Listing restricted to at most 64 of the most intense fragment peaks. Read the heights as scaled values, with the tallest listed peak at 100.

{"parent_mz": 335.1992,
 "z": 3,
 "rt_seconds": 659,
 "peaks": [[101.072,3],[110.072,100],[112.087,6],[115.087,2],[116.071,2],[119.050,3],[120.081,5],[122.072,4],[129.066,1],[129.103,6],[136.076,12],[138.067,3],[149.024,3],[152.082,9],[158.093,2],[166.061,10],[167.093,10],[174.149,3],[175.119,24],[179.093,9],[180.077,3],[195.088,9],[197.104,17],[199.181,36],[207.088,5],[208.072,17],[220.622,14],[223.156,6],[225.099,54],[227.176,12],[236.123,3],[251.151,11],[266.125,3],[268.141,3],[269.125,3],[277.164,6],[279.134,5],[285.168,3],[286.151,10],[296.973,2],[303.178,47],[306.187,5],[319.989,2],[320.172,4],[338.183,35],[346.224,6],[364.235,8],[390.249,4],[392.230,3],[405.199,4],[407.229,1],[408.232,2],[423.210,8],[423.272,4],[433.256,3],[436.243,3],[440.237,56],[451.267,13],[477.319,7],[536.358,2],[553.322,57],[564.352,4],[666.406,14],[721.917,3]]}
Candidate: SHLIIHQR (confidence 60%); else SHLLIHQR (confidence 30%); else SHLILHQR (confidence 5%)
Measured neutral mass: 1002.576 Da
Peak labels (first sequence): {"110.072": "H immonium", "553.322": "y4", "440.237": "y3", "225.099": "b2", "303.178": "y2", "199.181": "int LI-CO", "338.183": "b3", "175.119": "y1", "197.104": "a2", "666.406": "y5", "220.622": "y3^2", "451.267": "b4", "227.176": "int LI", "251.151": "int HL", "286.151": "y2-NH3", "364.235": "int HLI", "423.210": "y3-NH3", "477.319": "int HLII", "223.156": "int HL-CO", "277.164": "y4^2", "112.087": "R-NH3 immonium", "207.088": "b2-H2O", "306.187": "y7^3", "423.272": "a4", "564.352": "b5", "390.249": "y6^2", "320.172": "b3-H2O", "101.072": "Q immonium", "266.125": "int HQ", "285.168": "y2-H2O", "433.256": "b4-H2O", "158.093": "y1-NH3", "536.358": "a5"}

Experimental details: This sample is of Homo sapiens origin. Recorded for this sample: strain: U2OS; material: cells; method: Q Exactive HF; fraction: F2. The digest was prepared with trypsin. Peptide fragmentation: HCD.